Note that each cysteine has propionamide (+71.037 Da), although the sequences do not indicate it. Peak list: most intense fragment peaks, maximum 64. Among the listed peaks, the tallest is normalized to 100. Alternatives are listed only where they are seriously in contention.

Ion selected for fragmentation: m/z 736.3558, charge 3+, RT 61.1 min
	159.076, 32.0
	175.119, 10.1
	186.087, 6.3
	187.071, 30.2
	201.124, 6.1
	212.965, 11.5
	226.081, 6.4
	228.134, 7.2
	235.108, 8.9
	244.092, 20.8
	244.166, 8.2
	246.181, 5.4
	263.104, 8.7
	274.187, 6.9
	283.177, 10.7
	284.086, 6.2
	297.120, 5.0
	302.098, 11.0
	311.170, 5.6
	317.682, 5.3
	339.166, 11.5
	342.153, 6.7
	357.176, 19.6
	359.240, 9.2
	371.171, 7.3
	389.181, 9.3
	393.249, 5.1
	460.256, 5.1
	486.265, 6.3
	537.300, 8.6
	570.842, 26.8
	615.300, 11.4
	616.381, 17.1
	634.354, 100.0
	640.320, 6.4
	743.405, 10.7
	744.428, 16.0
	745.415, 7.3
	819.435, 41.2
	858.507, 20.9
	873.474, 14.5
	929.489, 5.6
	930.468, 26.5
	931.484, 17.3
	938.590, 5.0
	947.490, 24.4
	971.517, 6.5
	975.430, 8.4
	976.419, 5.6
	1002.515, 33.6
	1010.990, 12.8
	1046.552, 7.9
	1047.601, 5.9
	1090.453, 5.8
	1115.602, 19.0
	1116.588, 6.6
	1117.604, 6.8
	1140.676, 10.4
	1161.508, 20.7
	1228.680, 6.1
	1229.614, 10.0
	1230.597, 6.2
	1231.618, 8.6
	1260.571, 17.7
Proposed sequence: GEDGYGFHLNAVQGQPGSFVK
Probability correct: 99%
Other contenders: n/a
Modified residues: none
Molecular formula: C99H143N27O31
Theoretical neutral mass: 2206.0443 Da
Precursor mass error: +0.6 ppm
Explained intensity: 49%
Cleavages seen: 11 of 20
Protein: PDZ domain containing 1 (PDZK1, A0A452DI72)
Residues: 175-195
Observed mass: 2206.046 Da
Identified fragments:
| m/z | ion |
|---|---|
| 246.181 | y2 |
| 393.249 | y3 |
| 537.300 | y5 |
| 634.354 | y6 |
| 317.682 | y6++ |
| 819.435 | y8 |
| 947.490 | y9 |
| 1046.552 | y10 |
| 1117.604 | y11 |
| 1010.990 | y19++ |
| 187.071 | b2 |
| 302.098 | b3 |
| 976.419 | b9 |
| 1090.453 | b10 |
| 1161.508 | b11 |
| 1260.571 | b12 |
| 929.489 | y9-H2O |
| 930.468 | y9-NH3 |
| 284.086 | b3-H2O |
| 159.076 | a2 |
| 186.087 | int NA |
| 228.134 | int LN |
| 235.108 | int SF |
| 342.153 | int GFH |
| 389.181 | int PGSF |

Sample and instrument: The sample was prepared from Bos taurus. The sample: strain: German Holstein; material: kidney cortex and medulla; medium: total mixed ration, 15% crude protein. Digestion of the proteins employed trypsin. Acquisition was done on Q Exactive HF.